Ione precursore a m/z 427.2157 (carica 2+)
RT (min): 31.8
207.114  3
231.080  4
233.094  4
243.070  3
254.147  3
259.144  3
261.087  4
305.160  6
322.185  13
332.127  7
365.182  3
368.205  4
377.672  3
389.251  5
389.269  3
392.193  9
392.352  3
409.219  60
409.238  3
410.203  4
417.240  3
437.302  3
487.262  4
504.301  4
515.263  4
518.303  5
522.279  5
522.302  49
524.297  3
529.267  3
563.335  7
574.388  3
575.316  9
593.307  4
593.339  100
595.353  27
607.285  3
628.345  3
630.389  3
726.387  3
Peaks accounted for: {"322.185": "y2 +FR", "409.219": "y3 +S", "522.302": "y4 +L", "593.339": "y5 +A", "261.087": "b2 +EM", "332.127": "b3 +A", "305.160": "y2-NH3", "392.193": "y3-NH3", "233.094": "a2"}
What it could be:
#1 EMALSFR, probability 95%
Modifications: none
Formula: C37H60N10O11S
Precursor error: +0.6 ppm
Backbone bonds with an ion: 4 of 6
Species: Caulobacter vibrioides
Observed mass: 852.417 Da

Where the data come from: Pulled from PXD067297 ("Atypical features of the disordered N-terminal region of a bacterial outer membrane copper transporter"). Species sampled: Caulobacter vibrioides NA1000. Sample details: strain: NA1000; medium: PYE. Protease: trypsin. Instrument of acquisition: timsTOF Pro.